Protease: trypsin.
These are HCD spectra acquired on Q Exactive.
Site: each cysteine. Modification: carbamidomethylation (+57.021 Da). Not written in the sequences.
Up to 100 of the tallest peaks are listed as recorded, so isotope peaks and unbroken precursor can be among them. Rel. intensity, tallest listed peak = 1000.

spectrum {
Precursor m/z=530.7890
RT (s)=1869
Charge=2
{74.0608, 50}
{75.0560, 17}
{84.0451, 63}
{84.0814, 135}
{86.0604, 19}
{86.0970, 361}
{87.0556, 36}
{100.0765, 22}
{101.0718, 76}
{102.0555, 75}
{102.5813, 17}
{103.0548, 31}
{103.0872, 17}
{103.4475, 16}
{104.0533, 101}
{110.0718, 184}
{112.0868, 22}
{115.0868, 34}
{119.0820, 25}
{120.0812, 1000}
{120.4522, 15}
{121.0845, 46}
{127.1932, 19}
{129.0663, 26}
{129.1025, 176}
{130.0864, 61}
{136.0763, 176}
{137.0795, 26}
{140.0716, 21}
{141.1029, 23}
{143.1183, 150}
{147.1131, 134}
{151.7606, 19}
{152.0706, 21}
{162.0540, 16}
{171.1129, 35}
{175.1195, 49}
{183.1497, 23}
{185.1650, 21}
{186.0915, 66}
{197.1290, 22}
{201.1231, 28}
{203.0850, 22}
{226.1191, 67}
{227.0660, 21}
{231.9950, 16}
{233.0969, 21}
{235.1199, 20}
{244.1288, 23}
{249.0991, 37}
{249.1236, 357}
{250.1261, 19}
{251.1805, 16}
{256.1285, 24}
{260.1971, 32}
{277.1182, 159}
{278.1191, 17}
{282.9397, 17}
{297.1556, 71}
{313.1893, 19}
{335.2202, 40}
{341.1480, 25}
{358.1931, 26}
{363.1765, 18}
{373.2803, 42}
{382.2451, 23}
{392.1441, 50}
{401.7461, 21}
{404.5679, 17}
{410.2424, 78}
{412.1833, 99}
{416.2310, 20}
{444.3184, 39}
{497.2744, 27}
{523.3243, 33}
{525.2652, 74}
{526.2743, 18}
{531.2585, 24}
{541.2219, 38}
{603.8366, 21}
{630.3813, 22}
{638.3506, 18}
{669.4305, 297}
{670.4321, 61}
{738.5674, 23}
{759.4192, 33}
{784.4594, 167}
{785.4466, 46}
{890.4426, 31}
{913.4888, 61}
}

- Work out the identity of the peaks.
  147.1131 → y1 +K
260.1971 → y2 +L
373.2803 → y3 +I
444.3184 → y4 +A
669.4305 → y6 +PQ
335.2202 → y6++
784.4594 → y7 +D
913.4888 → y8 +E
277.1182 → b2 +FE
392.1441 → b3 +D
129.1025 → y1-H2O
130.0864 → y1-NH3
249.1236 → a2
226.1191 → int. PQ
297.1556 → int. PQA
313.1893 → int. QAI
341.1480 → int. DPQ
410.2424 → int. PQAI
412.1833 → int. DPQA
523.3243 → int. PQAIL
84.0451 → immonium E-H2O
84.0814 → immonium K-NH3
86.0970 → immonium L/I
101.0718 → immonium Q
102.0555 → immonium E
120.0812 → immonium F
121.0845 → immonium F iso1
250.1261 → a2 iso1
278.1191 → b2 iso1
670.4321 → y6 iso1

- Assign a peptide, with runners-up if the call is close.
    FEDPQAILK (secure)

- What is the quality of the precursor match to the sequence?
  The deviation from the calculated m/z of 530.7873 is +3.2 ppm.